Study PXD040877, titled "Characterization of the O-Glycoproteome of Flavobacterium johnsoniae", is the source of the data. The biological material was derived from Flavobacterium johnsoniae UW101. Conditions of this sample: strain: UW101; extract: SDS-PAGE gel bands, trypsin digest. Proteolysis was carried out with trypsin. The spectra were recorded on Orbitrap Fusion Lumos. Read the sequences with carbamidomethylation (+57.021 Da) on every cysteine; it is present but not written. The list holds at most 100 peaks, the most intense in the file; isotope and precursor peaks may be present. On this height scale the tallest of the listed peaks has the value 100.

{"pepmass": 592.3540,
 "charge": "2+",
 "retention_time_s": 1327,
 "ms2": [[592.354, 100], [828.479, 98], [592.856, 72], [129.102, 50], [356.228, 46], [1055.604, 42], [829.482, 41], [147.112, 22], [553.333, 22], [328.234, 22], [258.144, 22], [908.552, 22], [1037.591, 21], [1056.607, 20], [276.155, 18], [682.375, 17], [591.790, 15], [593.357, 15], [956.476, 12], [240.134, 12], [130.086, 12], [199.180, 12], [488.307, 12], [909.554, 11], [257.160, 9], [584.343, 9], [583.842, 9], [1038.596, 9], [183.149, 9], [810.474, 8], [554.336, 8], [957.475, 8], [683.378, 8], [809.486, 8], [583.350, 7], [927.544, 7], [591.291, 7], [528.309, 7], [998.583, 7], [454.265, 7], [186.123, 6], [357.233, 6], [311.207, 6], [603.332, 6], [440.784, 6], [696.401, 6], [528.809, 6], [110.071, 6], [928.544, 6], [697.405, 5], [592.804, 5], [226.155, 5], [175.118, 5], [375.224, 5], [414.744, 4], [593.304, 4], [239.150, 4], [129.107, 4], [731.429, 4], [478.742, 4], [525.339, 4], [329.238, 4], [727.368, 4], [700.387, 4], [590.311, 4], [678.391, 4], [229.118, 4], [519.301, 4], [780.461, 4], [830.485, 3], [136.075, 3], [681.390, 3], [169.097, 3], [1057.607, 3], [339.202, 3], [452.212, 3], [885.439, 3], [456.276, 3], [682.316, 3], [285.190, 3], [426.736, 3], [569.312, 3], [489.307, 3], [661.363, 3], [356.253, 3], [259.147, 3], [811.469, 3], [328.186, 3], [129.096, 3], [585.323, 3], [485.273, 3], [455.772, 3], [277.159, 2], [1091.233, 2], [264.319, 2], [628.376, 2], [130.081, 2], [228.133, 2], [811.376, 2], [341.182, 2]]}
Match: KGAVPKDLVEK, probability 0.99
Chemical formula: C53H94N14O16
Monoisotopic mass: 1182.6972 Da
Mass error: -3.2 ppm
Explained intensity: 84%
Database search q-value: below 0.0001
Protein: Trigger factor, N-terminal domain protein (Fjoh_1701, A5FJ86)
Residues: 46-56
Species: Flavobacterium johnsoniae
Measured neutral mass: 1182.693 Da
Residues the ladder does not order: none
Peak annotations: 592.354: p²⁺; 828.479: y7; 592.856: p²⁺ isotope; 129.102: y1-H2O; 356.228: b4; 1055.604: y10; 829.482: y7 isotope; 147.112: y1; 553.333: internal-PKDLV; 328.234: a4; 258.144: y2-H2O; 908.552: b9; 1037.591: b10; 1056.607: y10 isotope; 276.155: y2; 682.375: internal-PKDLVE; 593.357: p²⁺ 2nd isotope; 240.134: b3-NH3; 130.086: y1-NH3; 488.307: y4; 909.554: b9 isotope; 257.160: b3; 584.343: p-NH3²⁺ isotope; 583.842: p-NH3²⁺; 1038.596: b10 isotope; 810.474: y7-H2O; 554.336: internal-PKDLV isotope; 683.378: internal-PKDLVE isotope; 809.486: b8; 583.350: p-H2O²⁺; 927.544: y8; 528.309: y10²⁺; 998.583: y9; 454.265: internal-PKDL; 186.123: b2; 357.233: b4 isotope; 603.332: y5; 696.401: b7; 528.809: y10²⁺ isotope; 928.544: y8 isotope; 697.405: b7 isotope; 226.155: internal-PK; 375.224: y3; 414.744: y7²⁺; 239.150: b3-H2O; 731.429: y6; 329.238: a4 isotope; 678.391: b7-H2O; 229.118: internal-DL; 519.301: b10²⁺; 830.485: y7 2nd isotope; 169.097: b2-NH3; 1057.607: y10 2nd isotope; 339.202: b4-NH3; 489.307: y4 isotope; 259.147: y2-H2O isotope; 328.186: internal-DLV; 585.323: y5-H2O; 277.159: y2 isotope; 228.133: internal-GAV; 341.182: internal-PKD
Likely interfering peptide: IIASAHSDLQK [z=2] - 590.311: y5; 727.368: y6; 885.439: y8; 956.476: y9